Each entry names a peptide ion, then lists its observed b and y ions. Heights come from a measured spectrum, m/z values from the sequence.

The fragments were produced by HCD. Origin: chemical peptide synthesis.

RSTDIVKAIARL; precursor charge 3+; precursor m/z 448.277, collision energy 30
132.1019 30 y(1)
288.2030 10 y(2)
336.2318 270 y(6)(2+)
359.2401 170 y(3)
385.7660 50 y(7)(2+)
436.2534 120 b(8)(2+)
442.3080 80 y(8)(2+)
460.2150 739 b(4)
472.3242 310 y(4)
492.7955 30 b(9)(2+)
543.3613 999 y(5)
573.2991 719 b(5)
671.4563 500 y(6)
672.3675 480 b(6)
770.5247 50 y(7)
800.4625 30 b(7)

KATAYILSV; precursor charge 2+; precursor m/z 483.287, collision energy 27
118.0863 340 y(1)
200.1394 20 b(2)
205.1183 999 y(2)
301.1870 20 b(3)
318.2024 80 y(3)
324.6894 30 b(6)(2+)
372.2242 30 b(4)
381.2314 50 b(7)(2+)
535.2875 230 b(5)
648.3715 889 b(6)
761.4556 849 b(7)
848.4876 350 b(8)

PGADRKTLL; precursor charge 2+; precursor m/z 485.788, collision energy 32
132.1019 160 y(1)
155.0815 170 b(2)
226.1186 100 b(3)
245.1860 100 y(2)
313.1745 50 b(6)(2+)
341.1456 80 b(4)
363.6983 180 b(7)(2+)
408.7505 50 y(7)(2+)
420.2403 739 b(8)(2+)
437.2613 190 y(8)(2+)
497.2467 40 b(5)
625.3416 150 b(6)
630.4297 130 y(5)
726.3893 150 b(7)
745.4567 80 y(6)
816.4938 190 y(7)
839.4734 60 b(8)
873.5153 999 y(8)

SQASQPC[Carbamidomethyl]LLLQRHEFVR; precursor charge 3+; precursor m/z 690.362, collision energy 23
216.0979 509 b(2)
287.1350 220 b(3)
374.1670 50 b(4)
502.2256 80 b(5)
655.8882 10 y(10)(2+)
735.9036 20 y(11)(2+)
784.4299 869 y(12)(2+)
848.4592 160 y(13)(2+)
891.9752 500 y(14)(2+)
927.4938 999 y(15)(2+)

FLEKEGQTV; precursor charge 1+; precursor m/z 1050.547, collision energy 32
261.1598 589 b(2)
390.2024 420 b(3)
518.2973 230 b(4)
647.3399 999 b(5)
661.3515 480 y(6)
704.3614 310 b(6)
790.3941 260 y(7)
832.4199 430 b(7)
903.4782 70 y(8)
933.4677 240 b(8)

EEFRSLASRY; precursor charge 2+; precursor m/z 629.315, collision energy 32
182.0812 90 y(1)
259.0925 110 b(2)
338.1823 20 y(2)
425.2143 60 y(3)
426.7379 40 y(7)(2+)
496.2514 170 y(4)
500.2722 999 y(8)(2+)
538.7778 450 b(9)(2+)
562.2620 80 b(4)
564.7935 230 y(9)(2+)
609.3355 120 y(5)
649.2940 40 b(5)
696.3675 350 y(6)
762.3781 60 b(6)
833.4152 130 b(7)
920.4472 90 b(8)

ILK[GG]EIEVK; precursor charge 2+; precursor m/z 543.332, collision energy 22
147.1128 200 y(1)
227.1754 390 b(2)
246.1812 320 y(2)
375.2238 130 y(3)
430.2478 320 y(6)(2+)
469.3133 220 b(3)
486.7899 470 y(7)(2+)
488.3079 100 y(4)
598.3559 70 b(4)
617.3505 300 y(5)
711.4399 100 b(5)
840.4825 280 b(6)
859.4883 999 y(6)
939.5510 240 b(7)
972.5724 180 y(7)

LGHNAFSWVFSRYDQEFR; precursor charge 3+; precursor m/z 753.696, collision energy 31
171.1128 30 b(2)
175.1190 100 y(1)
226.1186 30 y(3)(2+)
308.1717 330 b(3)
322.1874 290 y(2)
422.2146 110 b(4)
493.2518 110 b(5)
550.7596 30 y(8)(2+)
579.2885 220 y(4)
580.2878 70 b(10)(2+)
624.2938 60 y(9)(2+)
640.3202 40 b(6)
673.8280 40 y(10)(2+)
694.3155 20 y(5)
727.3522 20 b(7)
766.8677 90 y(11)(2+)
810.3837 230 y(12)(2+)
840.8995 30 b(14)(2+)
857.3788 30 y(6)
883.9179 440 y(13)(2+)
913.4315 30 b(8)
919.4365 549 y(14)(2+)
969.4501 40 b(16)(2+)
976.4579 999 y(15)(2+)
1012.4999 10 b(9)
1044.9874 20 y(16)(2+)
1073.4982 50 y(17)(2+)
1100.5120 30 y(8)

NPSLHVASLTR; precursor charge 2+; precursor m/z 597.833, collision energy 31
175.1190 120 y(1)
212.1030 290 b(2)
276.1666 30 y(2)
299.1350 100 b(3)
389.2507 10 y(3)
392.2272 280 y(7)(2+)
412.2191 40 b(4)
448.7693 100 y(8)(2+)
476.2827 120 y(4)
492.2853 250 y(9)(2+)
540.8116 639 y(10)(2+)
547.3198 539 y(5)
549.2780 150 b(5)
646.3882 579 y(6)
648.3464 100 b(6)
719.3835 40 b(7)
783.4471 999 y(7)
896.5312 470 y(8)
983.5632 260 y(9)

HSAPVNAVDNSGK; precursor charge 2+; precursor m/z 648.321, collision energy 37
147.1128 100 y(1)
204.1343 210 y(2)
225.0982 999 b(2)
291.1663 200 y(3)
296.1353 270 b(3)
303.6534 30 b(6)(2+)
339.1719 40 b(7)(2+)
393.1881 10 b(4)
405.2092 290 y(4)
492.2565 60 b(5)
500.7565 30 y(10)(2+)
520.2361 340 y(5)
606.2994 80 b(6)
619.3046 170 y(6)
677.3365 120 b(7)
690.3417 130 y(7)
776.4050 40 b(8)
804.3846 210 y(8)
891.4319 60 b(9)
903.4531 50 y(9)
1000.5058 380 y(10)
1005.4749 20 b(10)
1071.5430 180 y(11)
1149.5283 10 b(12)
1158.5750 120 y(12)

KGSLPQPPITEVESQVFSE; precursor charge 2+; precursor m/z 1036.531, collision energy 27
148.0604 50 y(1)
186.1237 10 b(2)
273.1557 20 b(3)
382.1609 260 y(3)
386.2398 320 b(4)
481.2293 120 y(4)
510.2979 10 b(10)(2+)
574.8192 210 b(11)(2+)
609.2878 50 y(5)
611.3511 939 b(6)
624.3533 320 b(12)(2+)
688.8746 559 b(13)(2+)
696.3199 50 y(6)
708.4039 60 b(7)
732.3907 300 b(14)(2+)
796.4199 519 b(15)(2+)
825.3625 30 y(7)
845.9542 999 b(16)(2+)
918.5407 260 b(9)
919.4883 240 b(17)(2+)
924.4309 20 y(8)
963.0044 90 b(18)(2+)
1019.5884 100 b(10)
1148.6310 170 b(11)
1154.5211 20 y(10)
1247.6995 200 b(12)
1376.7421 150 b(13)
1461.7108 80 y(13)
1463.7740 40 b(14)
1591.8326 20 b(15)

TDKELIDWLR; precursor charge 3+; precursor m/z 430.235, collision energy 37
175.1190 669 y(1)
217.0819 80 b(2)
288.2030 410 y(2)
345.1768 130 b(3)
474.2195 360 b(4)
474.2823 919 y(3)
587.3035 270 b(5)
589.3093 999 y(4)
702.3933 110 y(5)
815.4774 70 y(6)
944.5200 60 y(7)